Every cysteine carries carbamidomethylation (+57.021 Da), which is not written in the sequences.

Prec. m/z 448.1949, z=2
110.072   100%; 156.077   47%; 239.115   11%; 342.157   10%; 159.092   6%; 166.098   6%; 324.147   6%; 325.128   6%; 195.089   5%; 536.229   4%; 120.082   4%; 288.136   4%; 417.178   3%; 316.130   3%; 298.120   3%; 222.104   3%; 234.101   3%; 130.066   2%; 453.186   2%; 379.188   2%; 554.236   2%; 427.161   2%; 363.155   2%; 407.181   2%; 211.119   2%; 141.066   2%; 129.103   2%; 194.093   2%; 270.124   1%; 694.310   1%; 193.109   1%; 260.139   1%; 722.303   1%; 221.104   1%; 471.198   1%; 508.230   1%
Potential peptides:
* HTWEWH 0.95
Mods: none; Explained intensity: 83%; Backbone bonds with an ion: 4 of 5; Protein match: Lysyl oxidase homolog 1 (LOXL1, Q08397); Precursor neutral mass: 894.375 Da; Order not shown by the fragments: H1-T2
Peaks accounted for:
  110.072 imm H
  156.077 y1
  159.092 imm W
  211.119 a2
  221.104 b2-H2O
  239.115 b2
  260.139 int(TW-CO)
  270.124 int(TW-H2O)
  288.136 int(TW)
  298.120 int(WE-H2O)
  316.130 int(WE)
  324.147 y2-H2O
  342.157 y2
  407.181 b3-H2O
  417.178 int(TWE)
  453.186 y3-H2O
  471.198 y3
  536.229 b4-H2O
  554.236 b4
  722.303 b5-H2O

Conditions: Species sampled: Homo sapiens. The peptide ions were fragmented by HCD.